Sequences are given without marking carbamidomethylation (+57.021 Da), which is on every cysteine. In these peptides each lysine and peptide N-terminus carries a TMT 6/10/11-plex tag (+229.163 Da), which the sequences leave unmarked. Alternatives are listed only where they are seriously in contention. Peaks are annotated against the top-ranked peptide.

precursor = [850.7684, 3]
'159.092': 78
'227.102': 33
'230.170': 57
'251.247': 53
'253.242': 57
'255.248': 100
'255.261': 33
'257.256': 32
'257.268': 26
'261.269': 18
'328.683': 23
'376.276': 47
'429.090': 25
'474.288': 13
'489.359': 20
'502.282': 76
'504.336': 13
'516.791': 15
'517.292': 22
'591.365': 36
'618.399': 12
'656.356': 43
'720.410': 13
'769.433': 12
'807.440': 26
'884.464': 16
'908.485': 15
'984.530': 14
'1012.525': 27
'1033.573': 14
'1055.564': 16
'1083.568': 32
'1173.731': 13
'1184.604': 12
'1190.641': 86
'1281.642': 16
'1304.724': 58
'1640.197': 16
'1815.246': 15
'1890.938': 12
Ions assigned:
376.28 → y_1 +K
504.34 → y_2 +Q
591.37 → y_3 +S
720.41 → y_4 +E
807.44 → y_5 +S
908.49 → y_6 +T
1055.56 → y_7 +F
1184.60 → y_8 +E
1281.64 → y_9 +P
502.28 → b_3 +TGN
656.36 → b_5 +PG
769.43 → b_6 +L
884.46 → b_7 +D
1012.53 → b_9 +GA
1083.57 → b_10 +A
474.29 → a_3
984.53 → a_9
159.09 → imm. W
230.17 → whole tag
Assignment: TGNPGLDGAAWPEFTSESQK [high]
Modified residues: only the fixed ones
Elemental formula: C107[13C]8H174N26[15N]2O37
Precursor mass error: +1.2 ppm
Share of listed intensity explained: 45%
Bond coverage: 15 of 19
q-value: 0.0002
Taxon: Cyprinodon variegatus
Precursor neutral mass: 2549.283 Da

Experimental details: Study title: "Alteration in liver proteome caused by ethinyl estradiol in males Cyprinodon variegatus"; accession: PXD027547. Material from Cyprinodon variegatus was analysed. Sample details: run type: fraction series; material: liver; sex: male; TMT mix: 5 ethinyl estradiol 100 ng/L pools and 5 solvent control (DMSO) pools; time: 7 days exposure. Protease used: trypsin. Instrument of acquisition: LTQ Orbitrap Elite.